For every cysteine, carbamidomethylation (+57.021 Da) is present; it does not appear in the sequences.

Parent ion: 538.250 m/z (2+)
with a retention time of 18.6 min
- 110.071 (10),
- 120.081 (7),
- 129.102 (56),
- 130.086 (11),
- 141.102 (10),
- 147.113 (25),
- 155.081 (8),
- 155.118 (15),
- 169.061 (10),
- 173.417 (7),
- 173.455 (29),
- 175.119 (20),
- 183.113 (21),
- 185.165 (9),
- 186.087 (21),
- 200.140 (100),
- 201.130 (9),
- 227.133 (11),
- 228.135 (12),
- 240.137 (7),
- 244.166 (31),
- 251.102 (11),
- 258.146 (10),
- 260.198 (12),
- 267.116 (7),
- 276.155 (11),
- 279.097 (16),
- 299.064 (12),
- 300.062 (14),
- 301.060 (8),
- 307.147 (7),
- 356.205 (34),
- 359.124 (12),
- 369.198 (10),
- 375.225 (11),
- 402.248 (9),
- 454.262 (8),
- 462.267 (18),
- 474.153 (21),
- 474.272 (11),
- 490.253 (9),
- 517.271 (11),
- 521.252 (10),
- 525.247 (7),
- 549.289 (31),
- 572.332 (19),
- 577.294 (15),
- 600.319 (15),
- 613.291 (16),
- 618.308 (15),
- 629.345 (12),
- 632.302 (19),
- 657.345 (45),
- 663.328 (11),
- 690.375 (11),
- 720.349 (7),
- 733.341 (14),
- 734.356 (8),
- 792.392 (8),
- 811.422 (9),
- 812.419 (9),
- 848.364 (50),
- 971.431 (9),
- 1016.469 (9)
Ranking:
1. NIDDQDVEK	99%
Mods: none
Backbone bonds with an ion: 7 of 8
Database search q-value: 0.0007
From protein: Tyrosine--tRNA ligase (tyrS, Q8RH57)
Position in protein: 259-267
Measured neutral mass: 1074.485 Da
Order taken from the database: N1-I2
Identified fragments: 147.113: y1, 276.155: y2, 375.225: y3, 490.253: y4, 618.308: y5, 733.341: y6, 848.364: y7, 228.135: b2, 129.102: y1-H2O, 130.086: y1-NH3, 258.146: y2-H2O, 200.140: a2

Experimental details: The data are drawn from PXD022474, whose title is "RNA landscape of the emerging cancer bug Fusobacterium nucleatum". The sample was obtained from Fusobacterium nucleatum subsp. nucleatum ATCC 23726. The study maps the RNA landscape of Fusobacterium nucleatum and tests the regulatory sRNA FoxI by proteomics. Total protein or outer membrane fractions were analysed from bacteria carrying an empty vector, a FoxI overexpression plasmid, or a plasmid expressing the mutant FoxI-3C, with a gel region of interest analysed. Conditions of this sample: strain: ATCC 23726. Proteolysis: trypsin. The spectra come from Orbitrap Fusion, and fragmentation was by HCD.